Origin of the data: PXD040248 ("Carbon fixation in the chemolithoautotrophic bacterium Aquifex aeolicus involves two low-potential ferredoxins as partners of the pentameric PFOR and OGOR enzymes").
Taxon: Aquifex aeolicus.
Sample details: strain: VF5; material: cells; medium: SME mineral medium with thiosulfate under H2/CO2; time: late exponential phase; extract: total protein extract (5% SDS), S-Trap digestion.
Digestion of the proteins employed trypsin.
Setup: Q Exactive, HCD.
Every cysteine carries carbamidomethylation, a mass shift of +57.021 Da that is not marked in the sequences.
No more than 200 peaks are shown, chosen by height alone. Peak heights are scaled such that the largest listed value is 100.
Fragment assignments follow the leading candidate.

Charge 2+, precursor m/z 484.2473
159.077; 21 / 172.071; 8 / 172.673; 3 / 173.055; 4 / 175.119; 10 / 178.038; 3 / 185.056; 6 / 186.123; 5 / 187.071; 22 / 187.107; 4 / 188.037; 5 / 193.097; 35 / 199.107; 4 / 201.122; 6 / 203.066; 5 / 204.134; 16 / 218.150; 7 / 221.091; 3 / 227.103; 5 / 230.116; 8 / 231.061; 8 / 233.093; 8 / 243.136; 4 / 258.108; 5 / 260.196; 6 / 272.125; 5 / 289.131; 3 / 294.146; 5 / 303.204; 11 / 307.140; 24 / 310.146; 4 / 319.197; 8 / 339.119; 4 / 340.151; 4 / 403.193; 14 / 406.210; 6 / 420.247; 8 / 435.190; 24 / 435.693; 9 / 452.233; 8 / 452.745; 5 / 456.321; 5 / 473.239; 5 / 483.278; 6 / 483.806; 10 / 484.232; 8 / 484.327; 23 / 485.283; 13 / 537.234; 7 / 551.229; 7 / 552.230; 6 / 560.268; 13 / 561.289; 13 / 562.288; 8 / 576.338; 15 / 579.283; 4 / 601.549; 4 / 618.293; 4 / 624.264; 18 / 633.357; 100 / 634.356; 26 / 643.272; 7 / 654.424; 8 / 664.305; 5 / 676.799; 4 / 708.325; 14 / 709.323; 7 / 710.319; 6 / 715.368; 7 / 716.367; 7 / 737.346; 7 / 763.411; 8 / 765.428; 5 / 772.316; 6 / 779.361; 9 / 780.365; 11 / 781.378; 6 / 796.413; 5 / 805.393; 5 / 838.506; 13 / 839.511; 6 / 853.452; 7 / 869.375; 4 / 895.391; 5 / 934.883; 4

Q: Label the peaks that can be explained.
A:
172.07 → b3
201.12 → y2-NH3
218.15 → y2
319.20 → y3
420.25 → y4
576.34 → y6
633.36 → y7
634.36 → y7+i
796.41 → y8
853.45 → y9

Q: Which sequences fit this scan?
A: GGGYGGVTTAK - confident

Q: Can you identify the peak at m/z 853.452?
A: The ion y9 gives the peak at m/z 853.452; it corresponds to the last 9 residues (GYGGVTTAK), charge 1+.